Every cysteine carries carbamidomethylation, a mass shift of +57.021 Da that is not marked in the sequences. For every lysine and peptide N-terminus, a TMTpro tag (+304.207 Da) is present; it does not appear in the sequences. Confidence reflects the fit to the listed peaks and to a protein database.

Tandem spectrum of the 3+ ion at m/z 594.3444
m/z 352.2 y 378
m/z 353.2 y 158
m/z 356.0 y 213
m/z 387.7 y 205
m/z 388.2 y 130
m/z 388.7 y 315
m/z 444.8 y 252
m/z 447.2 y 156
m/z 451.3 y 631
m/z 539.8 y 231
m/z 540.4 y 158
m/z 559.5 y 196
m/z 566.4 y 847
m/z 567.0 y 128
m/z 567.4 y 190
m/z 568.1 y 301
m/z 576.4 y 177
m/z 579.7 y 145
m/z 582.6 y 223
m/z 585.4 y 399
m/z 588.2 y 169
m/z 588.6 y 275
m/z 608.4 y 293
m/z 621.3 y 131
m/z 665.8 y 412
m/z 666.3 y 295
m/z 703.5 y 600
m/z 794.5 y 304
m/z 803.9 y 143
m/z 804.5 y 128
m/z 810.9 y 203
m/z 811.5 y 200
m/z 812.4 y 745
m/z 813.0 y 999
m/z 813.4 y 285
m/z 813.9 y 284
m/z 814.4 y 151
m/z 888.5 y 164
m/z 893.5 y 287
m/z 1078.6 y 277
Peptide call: AFVTAVNAHDK
How sure: high, 99%
Competing matches: -
Chemical formula: C68[13C]14H131N17[15N]4O22; Theoretical neutral mass: 1780.0129 Da; Precursor mass error: -0.8 ppm; Explained intensity: 48%; Protein: SnoaL-like domain-containing protein (KY5_2292c, A0A291Q694); Precursor neutral mass: 1780.011 Da
Fragment assignments:
m/z 566.4: y2
m/z 451.3: y1
m/z 703.5: y3 or y10++
m/z 665.8: b10++
m/z 352.2: y3++
m/z 388.7: b5-H2O++
m/z 794.5: b5
m/z 608.4: b9++
m/z 893.5: b6
m/z 1078.6: b8
m/z 588.6: p-H2O+++
m/z 444.8: y5++
m/z 539.8: b8++
m/z 387.7: y4++
m/z 888.5: y5
m/z 447.2: b6++

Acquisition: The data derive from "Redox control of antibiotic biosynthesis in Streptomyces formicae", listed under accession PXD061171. The sample was sourced from Streptomyces formicae. Recorded for this sample: material: whole-cell biomass; medium: SFM agar; time: 5 days growth. The digestion used trypsin. For these measurements the instrument was Orbitrap Eclipse and fragmentation was done by CID. Fragments were measured at unit resolution, so match them within 0.5 m/z.